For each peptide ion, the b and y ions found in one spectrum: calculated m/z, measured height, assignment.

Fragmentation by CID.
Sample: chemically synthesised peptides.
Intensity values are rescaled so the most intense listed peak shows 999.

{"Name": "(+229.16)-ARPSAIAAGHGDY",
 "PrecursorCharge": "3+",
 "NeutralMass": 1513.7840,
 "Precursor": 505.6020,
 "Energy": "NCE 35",
 "masses": [182.0812, 413.2608, 448.7794, 484.2979, 491.1885, 512.8087, 581.3381, 609.8489, 619.2471, 667.3624, 1024.6101],
 "heights": [64, 97, 129, 161, 129, 999, 387, 97, 32, 97, 64],
 "assignment": ["y1", "b6^2", "b7^2", "b8^2", "y4", "b9^2", "b10^2", "b11^2", "y6", "b12^2", "b9"]}

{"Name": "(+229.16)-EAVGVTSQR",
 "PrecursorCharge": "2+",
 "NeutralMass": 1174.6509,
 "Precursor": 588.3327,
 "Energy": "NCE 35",
 "masses": [175.1190, 303.1775, 359.2128, 373.7114, 390.2096, 430.2499, 491.2572, 529.3184, 647.3471, 685.4082, 746.4155, 786.4559, 817.4526, 873.4879, 1001.5465],
 "heights": [140, 50, 639, 120, 80, 669, 160, 879, 799, 999, 450, 609, 859, 220, 360],
 "assignment": ["y1", "y2", "b1", "y7^2", "y3", "b2", "y4", "b3", "y6", "b5", "y7", "b6", "y8", "b7", "b8"]}

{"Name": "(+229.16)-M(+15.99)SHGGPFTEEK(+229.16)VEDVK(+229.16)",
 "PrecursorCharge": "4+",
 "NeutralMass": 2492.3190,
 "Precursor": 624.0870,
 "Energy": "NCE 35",
 "masses": [301.1519, 329.6627, 358.1734, 376.2757, 377.2056, 406.6998, 464.2376, 475.3441, 478.6133, 480.2340, 512.2958, 530.7578, 559.2886, 561.3186, 588.3737, 590.3711, 592.3115, 593.6696, 595.2791, 601.2966, 612.6767, 631.6838, 635.3257, 652.8950, 658.3180, 659.8004, 673.6680, 677.3701, 706.3808, 706.6908, 715.3395, 717.4162, 719.4137, 767.9401, 812.3922, 818.4821, 841.4743, 890.0007, 918.5114, 947.0221, 959.4606, 1060.5083],
 "heights": [133, 100, 266, 400, 67, 33, 67, 433, 33, 233, 33, 67, 533, 100, 566, 466, 733, 599, 200, 666, 300, 33, 166, 566, 100, 166, 533, 67, 100, 166, 366, 766, 466, 999, 67, 200, 333, 400, 166, 366, 33, 33],
 "assignment": ["b3^2", "b4^2", "b5^2", "y1", "b1", "b6^2", "b2", "y2", "y8^3", "b7^2", "y9^3", "b8^2", "b11^3", "y10^3", "y6^2", "y3", "b12^3", "y11^3", "b9^2", "b3", "y12^3", "y13^3", "b13^3", "y7^2", "b4", "b10^2", "b14^3", "y14^3", "y15^3", "b15^3", "b5", "y8^2", "y4", "y9^2", "b6", "y5", "y10^2", "y11^2", "y12^2", "y13^2", "b7", "b8"]}

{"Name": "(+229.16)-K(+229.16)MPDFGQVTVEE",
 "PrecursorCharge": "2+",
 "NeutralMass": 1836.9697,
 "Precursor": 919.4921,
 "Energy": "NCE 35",
 "masses": [477.2191, 567.8228, 576.2875, 587.4281, 631.8520, 681.3862, 718.4686, 731.9100, 761.3676, 781.4443, 845.9656, 908.4360, 930.5483, 1077.6167, 1120.5157, 1134.6382, 1251.5562, 1262.6968, 1361.7651, 1462.8129, 1561.8812],
 "heights": [10, 30, 50, 110, 480, 609, 140, 609, 10, 390, 999, 20, 230, 50, 50, 30, 20, 80, 100, 20, 10],
 "assignment": ["y4", "b6^2", "y5", "b1", "b7^2", "b8^2", "b2", "b9^2", "y7", "b10^2", "b11^2", "y8", "b4", "b5", "y10", "b6", "y11", "b7", "b8", "b9", "b10"]}

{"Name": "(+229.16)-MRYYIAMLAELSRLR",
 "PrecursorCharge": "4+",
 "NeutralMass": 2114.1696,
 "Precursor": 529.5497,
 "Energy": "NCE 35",
 "masses": [175.1190, 222.6557, 259.1595, 266.1717, 288.2030, 322.7137, 340.6912, 361.2107, 387.2350, 422.2229, 424.9201, 444.3041, 479.2956, 514.2834, 517.3118, 544.8159, 579.8037, 585.6627, 609.9985, 636.8765, 644.4202, 647.6932, 671.8643, 680.3751, 718.4081, 736.3856, 773.4628, 792.9276, 799.9398, 836.4436, 843.4385, 844.4999, 957.5840, 1027.5597, 1158.6001, 1159.6616],
 "heights": [180, 10, 130, 10, 60, 749, 50, 30, 50, 110, 40, 80, 370, 909, 210, 220, 949, 20, 709, 859, 90, 460, 370, 30, 160, 999, 20, 50, 190, 30, 20, 20, 10, 30, 40, 30],
 "assignment": ["y1", "y3^2", "b2^2", "y4^2", "y2", "y5^2", "b3^2", "b1", "y6^2", "b4^2", "y11^3", "y3", "y8^2", "b6^2", "b2", "y9^2", "b7^2", "y14^3", "b13^3", "y11^2", "y5", "b14^3", "b9^2", "b3", "y12^2", "b10^2", "y6", "b11^2", "y13^2", "b12^2", "b4", "y7", "y8", "b6", "b7", "y10"]}

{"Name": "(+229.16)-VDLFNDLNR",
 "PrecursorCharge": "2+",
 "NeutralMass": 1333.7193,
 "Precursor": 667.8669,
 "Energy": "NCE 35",
 "masses": [289.1619, 329.2386, 402.2459, 444.2656, 517.2729, 557.3496, 631.3158, 704.4180, 778.3842, 818.4610, 891.4683, 933.4879, 1006.4952, 1046.5720, 1160.6149],
 "heights": [20, 120, 759, 619, 30, 150, 60, 120, 100, 70, 569, 999, 200, 90, 120],
 "assignment": ["y2", "b1", "y3", "b2", "y4", "b3", "y5", "b4", "y6", "b5", "y7", "b6", "y8", "b7", "b8"]}

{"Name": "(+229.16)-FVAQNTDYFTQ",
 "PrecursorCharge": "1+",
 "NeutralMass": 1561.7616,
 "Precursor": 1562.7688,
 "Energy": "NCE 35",
 "masses": [476.3070, 547.3442, 675.4027, 789.4457, 890.4933, 1005.5203, 1168.5836, 1315.6520, 1416.6997],
 "heights": [80, 100, 170, 160, 110, 999, 609, 589, 300],
 "assignment": ["b2", "b3", "b4", "b5", "b6", "b7", "b8", "b9", "b10"]}

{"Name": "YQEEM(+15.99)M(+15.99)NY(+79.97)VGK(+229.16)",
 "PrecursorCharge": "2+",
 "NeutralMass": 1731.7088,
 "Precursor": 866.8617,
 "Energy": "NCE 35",
 "masses": [292.1292, 376.2757, 421.1718, 433.2972, 445.2227, 518.7404, 532.3656, 550.2144, 592.2581, 656.7794, 697.2498, 721.3007, 775.3953, 785.3300, 844.2852, 889.4382, 958.3281, 1036.4736, 1183.5090, 1201.3578, 1300.4261, 1312.5516, 1357.4476, 1441.5942],
 "heights": [100, 300, 100, 999, 50, 50, 919, 160, 220, 50, 80, 240, 340, 150, 430, 390, 70, 330, 410, 250, 250, 90, 80, 60],
 "assignment": ["b2", "y1", "b3", "y2", "y5^2", "y6^2", "y3", "b4", "y7^2", "y8^2", "b5", "y9^2", "y4", "y10^2", "b6", "y5", "b7", "y6", "y7", "b8", "b9", "y8", "b10", "y9"]}

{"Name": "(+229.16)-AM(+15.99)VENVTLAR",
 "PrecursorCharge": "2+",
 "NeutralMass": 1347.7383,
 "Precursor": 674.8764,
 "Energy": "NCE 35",
 "masses": [246.1561, 280.1818, 301.2073, 359.2401, 401.7245, 448.2427, 460.2878, 547.3112, 559.3562, 676.3537, 790.3967, 802.4418, 889.4651, 901.5101, 990.5128, 1048.5455, 1103.5968, 1174.6339],
 "heights": [73, 73, 999, 200, 18, 309, 363, 381, 164, 36, 400, 708, 618, 872, 563, 509, 400, 799],
 "assignment": ["y2", "y5^2", "b1", "y3", "y7^2", "b2", "y4", "b3", "y5", "b4", "b5", "y7", "b6", "y8", "b7", "y9", "b8", "b9"]}

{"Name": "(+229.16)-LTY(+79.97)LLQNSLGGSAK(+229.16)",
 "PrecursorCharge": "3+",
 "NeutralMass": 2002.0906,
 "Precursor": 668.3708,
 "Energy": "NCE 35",
 "masses": [343.2543, 376.2757, 381.2396, 424.7556, 444.3019, 447.3128, 481.7770, 534.3448, 545.8063, 591.3663, 602.3484, 648.3878, 658.8904, 687.3316, 761.4719, 780.4052, 800.4156, 848.5039, 913.4998, 962.5468, 1041.5583, 1090.6053, 1155.6012, 1242.6333],
 "heights": [50, 669, 40, 40, 20, 390, 70, 200, 110, 320, 90, 999, 390, 60, 130, 90, 170, 60, 240, 40, 200, 10, 40, 30],
 "assignment": ["b1", "y1", "y6^2", "y7^2", "b2", "y2", "y8^2", "y3", "y9^2", "y4", "y10^2", "y5", "y11^2", "b3", "y6", "y12^2", "b4", "y7", "b5", "y8", "b6", "y9", "b7", "b8"]}

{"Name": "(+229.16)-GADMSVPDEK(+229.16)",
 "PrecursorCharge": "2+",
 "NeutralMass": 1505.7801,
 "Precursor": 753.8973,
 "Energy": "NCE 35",
 "masses": [287.1917, 358.2288, 376.2757, 473.2557, 505.3183, 575.2866, 604.2962, 620.3453, 691.3282, 717.3980, 790.3967, 816.4664, 887.4494, 903.4985, 1002.4764, 1034.5389, 1131.5189, 1149.5659, 1220.6030],
 "heights": [30, 60, 230, 819, 979, 10, 110, 50, 300, 999, 589, 110, 10, 160, 939, 709, 130, 90, 30],
 "assignment": ["b1", "b2", "y1", "b3", "y2", "y8^2", "b4", "y3", "b5", "y4", "b6", "y5", "b7", "y6", "b8", "y7", "b9", "y8", "y9"]}

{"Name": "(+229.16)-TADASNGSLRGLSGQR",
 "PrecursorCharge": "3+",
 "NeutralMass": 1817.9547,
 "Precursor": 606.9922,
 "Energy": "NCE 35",
 "masses": [175.1190, 303.1775, 331.2179, 360.1990, 402.2550, 443.7645, 447.2310, 487.2805, 515.7913, 517.2819, 560.3151, 572.8127, 588.3190, 601.8200, 616.3287, 617.3365, 630.3307, 651.8473, 675.3511, 686.8727, 709.3608, 730.3887, 744.8793, 758.8995, 773.4377, 789.3940, 822.9288, 846.4155, 933.4475],
 "heights": [20, 20, 20, 20, 30, 30, 60, 30, 60, 480, 40, 50, 150, 10, 20, 160, 20, 999, 60, 70, 50, 100, 120, 80, 20, 30, 310, 30, 30],
 "assignment": ["y1", "y2", "b1", "y3", "b2", "y8^2", "y4", "y9^2", "y10^2", "b3", "y5", "y11^2", "b4", "b10^2", "y12^2", "y6", "b11^2", "y13^2", "b5", "b12^2", "y14^2", "b13^2", "y15^2", "b14^2", "y7", "b6", "b15^2", "b7", "b8"]}

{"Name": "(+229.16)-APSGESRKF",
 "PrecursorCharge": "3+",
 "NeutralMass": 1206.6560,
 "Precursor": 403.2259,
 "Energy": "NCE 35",
 "masses": [166.0863, 269.1608, 294.1812, 301.2073, 333.6821, 362.1928, 450.2823, 454.2352, 457.7483, 485.2921, 521.7958, 537.3143, 542.3136, 666.3569, 671.3562, 723.3784],
 "heights": [159, 409, 45, 340, 68, 272, 45, 45, 91, 272, 999, 340, 295, 91, 227, 91],
 "assignment": ["y1", "y4^2", "y2", "b1", "y5^2", "y6^2", "y3", "y8^2", "b7^2", "b3", "b8^2", "y4", "b4", "y5", "b5", "y6"]}

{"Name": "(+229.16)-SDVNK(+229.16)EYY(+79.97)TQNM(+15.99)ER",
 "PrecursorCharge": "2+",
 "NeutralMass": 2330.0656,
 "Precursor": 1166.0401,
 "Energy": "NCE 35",
 "masses": [432.2292, 451.1969, 531.2976, 565.2399, 645.3405, 693.2985, 769.3707, 794.3461, 819.8945, 843.8734, 883.9238, 900.8949, 940.9453, 950.4291, 1002.5984, 1007.9426, 1014.4630, 1037.3757, 1078.9843, 1131.6410, 1200.4391, 1294.7043, 1329.4817, 1537.7340, 1638.7816, 1686.7396, 1766.8402, 1800.7826, 1880.8832, 1899.8510],
 "heights": [629, 30, 170, 90, 170, 130, 30, 220, 20, 10, 60, 270, 110, 559, 559, 370, 80, 230, 450, 999, 340, 290, 30, 130, 80, 90, 80, 80, 90, 200],
 "assignment": ["b2", "y3", "b3", "y4", "b4", "y5", "b8^2", "y6", "b9^2", "y10^2", "b10^2", "y11^2", "b11^2", "y12^2", "b5", "y13^2", "b12^2", "y7", "b13^2", "b6", "y8", "b7", "y9", "b8", "b9", "y10", "b10", "y11", "b11", "y12"]}